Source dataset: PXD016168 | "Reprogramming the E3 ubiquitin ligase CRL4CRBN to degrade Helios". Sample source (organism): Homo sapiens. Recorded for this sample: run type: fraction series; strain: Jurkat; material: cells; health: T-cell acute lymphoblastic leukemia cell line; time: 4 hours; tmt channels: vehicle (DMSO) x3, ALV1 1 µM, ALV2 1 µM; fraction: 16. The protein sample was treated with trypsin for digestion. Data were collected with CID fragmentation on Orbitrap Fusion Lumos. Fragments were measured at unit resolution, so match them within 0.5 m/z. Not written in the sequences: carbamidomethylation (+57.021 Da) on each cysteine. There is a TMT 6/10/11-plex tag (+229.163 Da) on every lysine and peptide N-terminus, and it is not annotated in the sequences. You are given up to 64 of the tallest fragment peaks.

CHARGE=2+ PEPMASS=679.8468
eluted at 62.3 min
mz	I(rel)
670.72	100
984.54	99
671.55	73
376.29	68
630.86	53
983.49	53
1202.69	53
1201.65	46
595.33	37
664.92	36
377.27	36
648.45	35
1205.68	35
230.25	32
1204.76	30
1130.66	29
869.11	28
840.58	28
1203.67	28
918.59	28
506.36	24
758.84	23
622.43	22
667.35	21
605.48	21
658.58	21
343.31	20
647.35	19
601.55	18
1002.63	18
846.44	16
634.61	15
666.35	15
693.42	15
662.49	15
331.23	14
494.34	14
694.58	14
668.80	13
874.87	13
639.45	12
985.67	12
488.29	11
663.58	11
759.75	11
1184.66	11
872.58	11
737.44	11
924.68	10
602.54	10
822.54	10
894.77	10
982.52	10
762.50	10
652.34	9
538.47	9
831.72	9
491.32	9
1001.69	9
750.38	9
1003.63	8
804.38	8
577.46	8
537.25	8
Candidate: FCEAMDK
Chance of being right: 98%
Chemical formula: C53[13C]8H97N11[15N]2O17S2; Calculated mass: 1357.6776 Da; Precursor mass error: +1.1 ppm; Matched intensity: 24%; Species: Homo sapiens; Order taken from the database: none
Fragment assignments: 376.29 y(1) | 491.32 y(2) | 622.43 y(3) | 693.42 y(4) | 822.54 y(5) | 982.52 y(6) | 537.25 b(2) | 666.35 b(3) | 737.44 b(4) | 983.49 b(6) | 804.38 y(5)-H2O | 648.45 b(3)-H2O | 670.72 prec-H2O++